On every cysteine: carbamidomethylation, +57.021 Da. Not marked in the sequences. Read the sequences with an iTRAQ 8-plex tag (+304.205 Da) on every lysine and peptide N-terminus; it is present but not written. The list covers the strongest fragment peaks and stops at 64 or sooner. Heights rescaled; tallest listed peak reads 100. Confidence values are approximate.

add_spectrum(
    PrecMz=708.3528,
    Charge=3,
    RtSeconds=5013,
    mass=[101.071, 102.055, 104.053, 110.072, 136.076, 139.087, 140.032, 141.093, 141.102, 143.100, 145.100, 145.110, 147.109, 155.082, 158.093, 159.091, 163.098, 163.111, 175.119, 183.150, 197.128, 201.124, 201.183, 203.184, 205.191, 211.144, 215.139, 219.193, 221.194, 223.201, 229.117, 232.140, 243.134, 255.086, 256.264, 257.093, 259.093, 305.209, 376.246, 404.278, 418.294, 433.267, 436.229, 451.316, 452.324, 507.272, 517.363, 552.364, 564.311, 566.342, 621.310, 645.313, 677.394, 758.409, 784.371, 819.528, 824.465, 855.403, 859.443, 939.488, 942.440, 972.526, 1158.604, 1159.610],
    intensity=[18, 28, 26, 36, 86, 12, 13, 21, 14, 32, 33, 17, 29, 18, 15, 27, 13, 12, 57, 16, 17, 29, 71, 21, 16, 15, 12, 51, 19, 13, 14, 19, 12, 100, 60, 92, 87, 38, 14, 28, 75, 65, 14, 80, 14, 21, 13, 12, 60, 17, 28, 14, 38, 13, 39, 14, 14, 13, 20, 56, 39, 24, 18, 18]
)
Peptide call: QMLFDLESAYNAFNR, firm
Precursor error: -4.5 ppm
Matched intensity: 33%
Source protein: Vacuolar protein sorting-associated protein 28 homolog (VPS28, Q9UK41)
Species: Homo sapiens
Residues the ladder does not order: L6-E7, F13-N14
Peak labels:
* 175.119 = y1
* 436.229 = y3
* 507.272 = y4
* 621.310 = y5
* 784.371 = y6
* 855.403 = y7
* 942.440 = y8
* 433.267 = b1
* 564.311 = b2
* 677.394 = b3
* 824.465 = b4
* 939.488 = b5
* 158.093 = y1-NH3
* 101.071 = imm Q
* 102.055 = imm E
* 104.053 = imm M
* 136.076 = imm Y
* 305.209 = intact tag

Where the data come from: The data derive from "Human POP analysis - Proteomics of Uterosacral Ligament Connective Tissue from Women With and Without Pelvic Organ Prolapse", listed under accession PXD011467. Sample source (organism): Homo sapiens. Sample details: material: uterosacral ligament connective tissue. The enzyme used for digestion was trypsin. MS instrument: Q Exactive.